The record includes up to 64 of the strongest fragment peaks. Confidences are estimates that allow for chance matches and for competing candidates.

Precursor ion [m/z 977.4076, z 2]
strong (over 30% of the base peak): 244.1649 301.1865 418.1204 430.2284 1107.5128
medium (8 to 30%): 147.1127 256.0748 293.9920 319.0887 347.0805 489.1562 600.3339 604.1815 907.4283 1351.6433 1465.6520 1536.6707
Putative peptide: (+26)-C(cam)C(cam)AADDKEAC(cam)FAVEGPK
Probability: 90%
Theoretical neutral mass: 1952.8067 Da
Bonds covered: 11 of 16
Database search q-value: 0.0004
Taxon: Bos taurus
What each peak is: 147.1127 y1+; 244.1649 y2+; 301.1865 y3+; 319.0887 a2+; 347.0805 b2+; 418.1204 b3+; 430.2284 y4+; 489.1562 b4+; 600.3339 y6+; 604.1815 b5+; 907.4283 y8+; 1107.5128 y10+; 1465.6520 y13+

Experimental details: The sample was taken from Mus musculus. Sample conditions: material: whole brain lysate immunoprecipitate; treatment: anti-Gαo IP, GTPγS; dose: 100 µM nucleotide; extract: gel plug in-gel tryptic digest. For digestion, trypsin was used. MS used: Q Exactive Plus.